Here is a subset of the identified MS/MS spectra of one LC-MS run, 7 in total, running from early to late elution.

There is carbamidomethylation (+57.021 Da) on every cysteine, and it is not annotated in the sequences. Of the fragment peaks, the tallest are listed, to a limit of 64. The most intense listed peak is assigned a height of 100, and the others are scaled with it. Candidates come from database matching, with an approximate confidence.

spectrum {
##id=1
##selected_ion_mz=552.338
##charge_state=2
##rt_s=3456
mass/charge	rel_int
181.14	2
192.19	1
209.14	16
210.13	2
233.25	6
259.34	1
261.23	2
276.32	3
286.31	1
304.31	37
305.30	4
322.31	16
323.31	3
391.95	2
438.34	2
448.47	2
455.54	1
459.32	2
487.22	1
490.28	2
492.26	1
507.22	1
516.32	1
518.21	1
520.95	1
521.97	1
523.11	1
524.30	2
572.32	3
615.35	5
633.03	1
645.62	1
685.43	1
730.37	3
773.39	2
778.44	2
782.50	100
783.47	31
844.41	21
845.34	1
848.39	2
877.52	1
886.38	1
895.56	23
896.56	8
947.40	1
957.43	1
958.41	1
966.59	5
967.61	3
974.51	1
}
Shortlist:
- HAIPIIINGR (prob. 99%)
Molecular formula: C50H86N16O12 | Theoretical neutral mass: 1102.6611 Da | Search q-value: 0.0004
Fragment assignments:
- 459.32: y4
- 572.32: y5
- 782.50: y7
- 391.95: y7++
- 895.56: y8
- 966.59: y9
- 209.14: b2
- 322.31: b3
- 304.31: b3-H2O
- 181.14: a2
- 783.47: y7 isotope
- 896.56: y8 isotope
- 967.61: y9 isotope

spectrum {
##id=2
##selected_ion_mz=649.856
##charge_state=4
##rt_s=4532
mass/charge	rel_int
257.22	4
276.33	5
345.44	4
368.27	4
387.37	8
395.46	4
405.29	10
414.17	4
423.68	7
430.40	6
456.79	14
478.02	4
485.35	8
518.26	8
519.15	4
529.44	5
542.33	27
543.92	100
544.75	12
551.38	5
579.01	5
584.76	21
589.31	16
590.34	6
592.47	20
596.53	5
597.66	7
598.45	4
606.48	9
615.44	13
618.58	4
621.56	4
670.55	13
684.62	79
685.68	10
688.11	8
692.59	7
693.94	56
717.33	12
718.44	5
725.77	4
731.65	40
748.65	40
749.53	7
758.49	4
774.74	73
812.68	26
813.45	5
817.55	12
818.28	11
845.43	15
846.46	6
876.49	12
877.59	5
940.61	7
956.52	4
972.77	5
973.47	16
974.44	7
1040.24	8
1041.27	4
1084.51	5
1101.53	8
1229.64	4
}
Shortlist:
- TRHIHITLNPLAQQQQQALEEK (prob. 99%)
Molecular formula: C112H186N36O35 | Theoretical neutral mass: 2595.3881 Da | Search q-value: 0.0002
Fragment assignments:
- 405.29: y3
- 518.26: y4
- 589.31: y5
- 717.33: y6
- 845.43: y7
- 973.47: y8
- 1101.53: y9
- 551.38: y9++
- 1229.64: y10
- 615.44: y10++
- 758.49: b6
- 430.40: b7++
- 543.92: b9++
- 592.47: b10++
- 684.62: b12++
- 456.79: b12+++
- 748.65: b13++
- 812.68: b14++
- 876.49: b15++
- 584.76: b15+++
- 940.61: b16++
- 1040.24: b18++
- 693.94: b18+++
- 731.65: b19+++
- 774.74: b20+++
- 817.55: b21+++
- 956.52: y8-NH3
- 1084.51: y9-NH3
- 542.33: b14+++ or y9-H2O++
- 519.15: y4 isotope
- 590.34: y5 isotope
- 718.44: y6 isotope
- 846.46: y7 isotope
- 974.44: y8 isotope

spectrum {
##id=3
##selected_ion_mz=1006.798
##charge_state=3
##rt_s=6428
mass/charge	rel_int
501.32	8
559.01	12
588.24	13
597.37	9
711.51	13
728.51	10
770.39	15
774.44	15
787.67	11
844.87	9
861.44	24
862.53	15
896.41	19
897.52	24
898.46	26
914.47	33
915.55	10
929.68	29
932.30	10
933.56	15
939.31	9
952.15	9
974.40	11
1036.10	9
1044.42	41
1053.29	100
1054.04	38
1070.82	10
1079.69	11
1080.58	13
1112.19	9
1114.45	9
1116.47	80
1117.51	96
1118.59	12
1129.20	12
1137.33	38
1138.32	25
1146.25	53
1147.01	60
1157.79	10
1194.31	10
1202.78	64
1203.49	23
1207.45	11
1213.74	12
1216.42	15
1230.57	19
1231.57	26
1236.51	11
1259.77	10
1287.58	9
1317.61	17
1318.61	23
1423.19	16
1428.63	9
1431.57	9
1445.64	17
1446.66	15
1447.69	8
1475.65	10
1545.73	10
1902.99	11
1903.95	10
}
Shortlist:
- VSAGNSVLWSCGQQVQSNPSASWSYYR (prob. 99%)
Molecular formula: C131H192N38O43S | Theoretical neutral mass: 3017.3726 Da | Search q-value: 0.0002
Fragment assignments:
- 501.32: y3
- 588.24: y4
- 774.44: y5
- 861.44: y6
- 932.30: y7
- 1116.47: y9
- 559.01: y9++
- 1230.57: y10
- 1317.61: y11
- 1445.64: y12
- 929.68: y16++
- 1053.29: y18++
- 1146.25: y19++
- 1202.78: y20++
- 728.51: b8
- 914.47: b9
- 787.67: b15++
- 1902.99: b18
- 952.15: b18++
- 1079.69: b21++
- 1259.77: b24++
- 1428.63: y12-NH3
- 597.37: b7-H2O
- 896.41: b9-H2O
- 897.52: b9-NH3
- 862.53: y6 isotope
- 915.55: b9 isotope
- 1446.66: y12 isotope
- 1903.95: b18 isotope

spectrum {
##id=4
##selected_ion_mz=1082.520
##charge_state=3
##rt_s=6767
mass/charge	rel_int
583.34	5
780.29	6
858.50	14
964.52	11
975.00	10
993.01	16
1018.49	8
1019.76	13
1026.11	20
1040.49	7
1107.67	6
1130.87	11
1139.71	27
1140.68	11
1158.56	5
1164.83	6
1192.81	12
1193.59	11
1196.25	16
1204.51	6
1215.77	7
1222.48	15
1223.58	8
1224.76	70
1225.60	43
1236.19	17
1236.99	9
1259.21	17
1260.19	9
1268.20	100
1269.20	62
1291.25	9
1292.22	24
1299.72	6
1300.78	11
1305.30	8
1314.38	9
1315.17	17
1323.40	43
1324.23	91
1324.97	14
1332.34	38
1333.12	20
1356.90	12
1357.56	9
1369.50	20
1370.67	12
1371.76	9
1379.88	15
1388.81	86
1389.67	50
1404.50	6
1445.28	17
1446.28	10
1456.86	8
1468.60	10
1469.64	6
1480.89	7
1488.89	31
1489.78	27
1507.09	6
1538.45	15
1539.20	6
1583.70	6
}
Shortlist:
- AVVSLLQSGIEAEHEVDVFGM[Oxidation]CPTHTSTSK (prob. 99%)
Molecular formula: C138H221N37O49S2 | Theoretical neutral mass: 3244.5380 Da | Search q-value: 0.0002
Fragment assignments:
- 858.50: y8
- 1018.49: y9
- 1222.48: y11
- 1369.50: y12
- 1468.60: y13
- 1583.70: y14
- 975.00: y17++
- 1139.71: y20++
- 1196.25: y21++
- 1224.76: y22++
- 1268.20: y23++
- 1332.34: y24++
- 1388.81: y25++
- 1445.28: y26++
- 1488.89: y27++
- 993.01: y27+++
- 1538.45: y28++
- 1026.11: y28+++
- 583.34: b6
- 1507.09: b28++
- 1204.51: y11-H2O
- 1215.77: y22-H2O++
- 1259.21: y23-H2O++
- 1223.58: y11 isotope
- 1370.67: y12 isotope
- 1469.64: y13 isotope

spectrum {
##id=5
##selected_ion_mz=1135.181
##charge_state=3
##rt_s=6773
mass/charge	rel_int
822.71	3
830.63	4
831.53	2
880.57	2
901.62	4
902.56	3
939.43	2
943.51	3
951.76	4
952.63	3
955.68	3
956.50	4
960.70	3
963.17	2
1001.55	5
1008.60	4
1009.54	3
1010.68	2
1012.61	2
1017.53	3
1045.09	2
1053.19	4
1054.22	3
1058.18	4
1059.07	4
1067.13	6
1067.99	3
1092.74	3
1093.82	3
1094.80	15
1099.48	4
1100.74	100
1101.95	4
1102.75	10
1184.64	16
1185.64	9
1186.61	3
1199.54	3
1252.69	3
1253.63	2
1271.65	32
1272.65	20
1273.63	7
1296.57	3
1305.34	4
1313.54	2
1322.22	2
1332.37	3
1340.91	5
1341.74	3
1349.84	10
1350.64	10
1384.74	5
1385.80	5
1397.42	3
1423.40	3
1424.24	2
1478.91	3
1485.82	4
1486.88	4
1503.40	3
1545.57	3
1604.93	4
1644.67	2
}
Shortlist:
- VPSDCFPVCHNSEDNCTISGPEASIEALVAK (prob. 90%)
Molecular formula: C142H223N39O52S3 | Theoretical neutral mass: 3402.5166 Da | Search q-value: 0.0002
Fragment assignments:
- 830.63: y8
- 901.62: y9
- 1184.64: y12
- 1271.65: y13
- 1384.74: y14
- 1485.82: y15
- 880.57: y17++
- 1349.84: y25++
- 1199.54: b10
- 1313.54: b11
- 1644.67: b14
- 1012.61: y10-H2O
- 1094.80: y21-NH3++
- 831.53: y8 isotope
- 1185.64: y12 isotope
- 1272.65: y13 isotope
- 1385.80: y14 isotope
- 1486.88: y15 isotope

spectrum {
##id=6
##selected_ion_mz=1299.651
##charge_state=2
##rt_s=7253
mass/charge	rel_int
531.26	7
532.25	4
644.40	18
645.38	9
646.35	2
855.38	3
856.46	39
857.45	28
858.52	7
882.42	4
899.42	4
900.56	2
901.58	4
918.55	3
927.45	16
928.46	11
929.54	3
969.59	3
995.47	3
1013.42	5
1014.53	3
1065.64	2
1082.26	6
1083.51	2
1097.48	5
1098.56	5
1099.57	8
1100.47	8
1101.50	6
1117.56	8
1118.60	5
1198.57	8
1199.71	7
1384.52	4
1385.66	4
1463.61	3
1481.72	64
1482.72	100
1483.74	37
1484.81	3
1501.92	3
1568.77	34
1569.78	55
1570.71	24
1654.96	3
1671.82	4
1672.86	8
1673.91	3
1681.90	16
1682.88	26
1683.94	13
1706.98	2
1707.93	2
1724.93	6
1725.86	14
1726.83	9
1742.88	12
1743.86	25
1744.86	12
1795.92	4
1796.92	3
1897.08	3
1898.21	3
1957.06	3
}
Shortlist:
- CVLDTNTILSPGETGLAPDLPCVR (prob. 90%)
Molecular formula: C110H184N30O38S2 | Theoretical neutral mass: 2597.2829 Da | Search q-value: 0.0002
Fragment assignments:
- 531.26: y4
- 644.40: y5
- 856.46: y7
- 927.45: y8
- 1097.48: y10
- 1198.57: y11
- 1481.72: y14
- 1568.77: y15
- 1681.90: y16
- 1117.56: b10
- 1671.82: b16
- 1742.88: b17
- 899.42: b8-H2O
- 1013.42: b9-NH3
- 1099.57: b10-H2O
- 1100.47: b10-NH3
- 1724.93: b17-H2O
- 1725.86: b17-NH3
- 645.38: y5 isotope
- 928.46: y8 isotope
- 1014.53: b9-NH3 isotope
- 1101.50: b10-NH3 isotope
- 1118.60: b10 isotope
- 1199.71: y11 isotope
- 1726.83: b17-NH3 isotope

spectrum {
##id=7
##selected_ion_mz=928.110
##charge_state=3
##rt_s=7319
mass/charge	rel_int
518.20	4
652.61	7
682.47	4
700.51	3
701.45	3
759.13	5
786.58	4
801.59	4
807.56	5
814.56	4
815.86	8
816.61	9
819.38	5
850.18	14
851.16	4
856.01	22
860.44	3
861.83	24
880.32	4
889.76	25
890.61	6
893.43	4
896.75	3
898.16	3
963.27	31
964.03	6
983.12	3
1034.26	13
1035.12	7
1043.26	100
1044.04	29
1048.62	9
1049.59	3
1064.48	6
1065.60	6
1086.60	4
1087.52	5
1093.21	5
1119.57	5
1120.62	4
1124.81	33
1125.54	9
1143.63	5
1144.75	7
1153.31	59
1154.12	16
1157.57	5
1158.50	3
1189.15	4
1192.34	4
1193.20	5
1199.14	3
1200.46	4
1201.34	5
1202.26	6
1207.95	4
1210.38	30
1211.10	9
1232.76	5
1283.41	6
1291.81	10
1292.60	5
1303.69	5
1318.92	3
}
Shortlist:
- AEYNGYCFFNNVALATQHALDVHK (prob. 99%)
Molecular formula: C125H180N34O37S | Theoretical neutral mass: 2781.2969 Da | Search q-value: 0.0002
Fragment assignments:
- 682.47: y6
- 819.38: y7
- 1048.62: y9
- 1119.57: y10
- 1232.76: y11
- 1303.69: y12
- 759.13: y14++
- 815.86: y15++
- 889.76: y16++
- 963.27: y17++
- 1043.26: y18++
- 1124.81: y19++
- 1153.31: y20++
- 1210.38: y21++
- 1291.81: y22++
- 861.83: y22+++
- 1086.60: b19++
- 1034.26: y18-H2O++
- 518.20: b5-NH3
- 1049.59: y9 isotope
- 1120.62: y10 isotope

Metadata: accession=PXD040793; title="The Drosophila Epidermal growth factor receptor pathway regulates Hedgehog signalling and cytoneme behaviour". Biological source: Drosophila melanogaster. Recorded for this sample: material: whole larvae; genotype: act-Gal4, Gal80ts > UAS-Ihog-RFP; treatment: RFP-Trap pull-down of Ihog-RFP; time: 18 h transgene expression; extract: RFP-Trap immunoprecipitate. Digestion protease: trypsin. The instrument in this experiment was LTQ Orbitrap Velos; ions were fragmented by CID. Fragment tolerance: 0.5 m/z.